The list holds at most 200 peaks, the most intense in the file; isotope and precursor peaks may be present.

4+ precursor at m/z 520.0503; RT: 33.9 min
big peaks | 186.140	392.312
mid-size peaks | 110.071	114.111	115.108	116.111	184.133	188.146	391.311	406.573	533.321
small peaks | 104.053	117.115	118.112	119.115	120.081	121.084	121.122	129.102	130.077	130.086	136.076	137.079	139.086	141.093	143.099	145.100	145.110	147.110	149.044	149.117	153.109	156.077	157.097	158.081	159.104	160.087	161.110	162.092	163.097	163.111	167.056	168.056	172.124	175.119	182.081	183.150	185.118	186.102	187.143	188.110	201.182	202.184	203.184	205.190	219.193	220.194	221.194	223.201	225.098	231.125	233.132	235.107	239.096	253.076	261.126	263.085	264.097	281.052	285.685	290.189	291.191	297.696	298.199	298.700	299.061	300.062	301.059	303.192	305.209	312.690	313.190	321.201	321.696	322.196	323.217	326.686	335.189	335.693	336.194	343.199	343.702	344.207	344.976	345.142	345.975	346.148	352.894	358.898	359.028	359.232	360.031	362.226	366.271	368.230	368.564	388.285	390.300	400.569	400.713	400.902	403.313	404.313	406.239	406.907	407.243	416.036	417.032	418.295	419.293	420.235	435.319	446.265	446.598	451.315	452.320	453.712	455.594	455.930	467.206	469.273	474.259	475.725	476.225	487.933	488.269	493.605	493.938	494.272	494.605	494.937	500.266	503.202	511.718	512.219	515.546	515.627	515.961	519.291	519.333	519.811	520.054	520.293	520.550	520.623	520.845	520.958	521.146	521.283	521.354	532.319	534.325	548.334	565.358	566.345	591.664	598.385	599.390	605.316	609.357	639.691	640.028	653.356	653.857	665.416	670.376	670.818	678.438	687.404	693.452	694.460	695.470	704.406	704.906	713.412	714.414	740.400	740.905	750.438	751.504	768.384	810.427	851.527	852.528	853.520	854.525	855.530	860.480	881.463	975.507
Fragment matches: 451.315: y1+ +K(+304.21); 598.385: y2+ +F; 713.412: y3+ +D; 860.480: y4+ +F; 975.507: y5+ +D; 704.406: y6++ +K(+304.21); 515.627: y7+++ +H; 418.295: b1+ +(+304.21)-L; 533.321: b2+ +N(+0.98); 670.376: b3+ +H; 335.693: b3++; 368.230: b4+++ +K(+304.21); 609.357: b5++ +D; 406.573: b5+++; 455.594: b6+++ +F; 740.400: b7++ +D; 493.938: b7+++; 653.356: b3-NH3+; 326.686: b3-H2O++; 390.300: a1+; 515.546: precursor-H2O++++; 110.071: imm(H); 305.209: cleaved tag; 114.111: tag reporter; 115.108: tag reporter; 116.111: tag reporter; 117.115: tag reporter; 118.112: tag reporter; 119.115: tag reporter; 121.122: tag reporter; 336.194: b3++ isotope; 368.564: b4+++ isotope; 406.907: b5+++ isotope; 407.243: b5+++ 2nd isotope; 452.320: y1+ isotope; 455.930: b6+++ isotope; 494.272: b7+++ isotope; 494.605: b7+++ 2nd isotope; 494.937: b7+++ 3rd isotope; 515.961: y7+++ isotope; 534.325: b2+ isotope; 599.390: y2+ isotope; 704.906: y6++ isotope; 714.414: y3+ isotope; 740.905: b7++ isotope
Putative IDs:
1) (+304.21)-LN(+0.98)HK(+304.21)DFDFK(+304.21)	very high, 99%
Chemical formula: C75[13C]21H149N22[15N]3O25 | Calculated mass: 2076.1772 Da | Error: -2.5 ppm | Backbone bonds with an ion: 8 of 8 | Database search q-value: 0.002 | Measured neutral mass: 2076.172 Da

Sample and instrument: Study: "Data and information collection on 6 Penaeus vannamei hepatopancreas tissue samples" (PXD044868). The sample was prepared from Penaeus vannamei. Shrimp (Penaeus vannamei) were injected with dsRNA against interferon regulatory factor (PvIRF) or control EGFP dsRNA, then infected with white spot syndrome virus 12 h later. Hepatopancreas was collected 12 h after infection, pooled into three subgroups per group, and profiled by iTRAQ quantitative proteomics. Experimental condition: material: hepatopancreas; treatment: white spot syndrome virus infection; time: 12 h post infection. Protease used: trypsin. For these measurements the instrument was Q Exactive HF.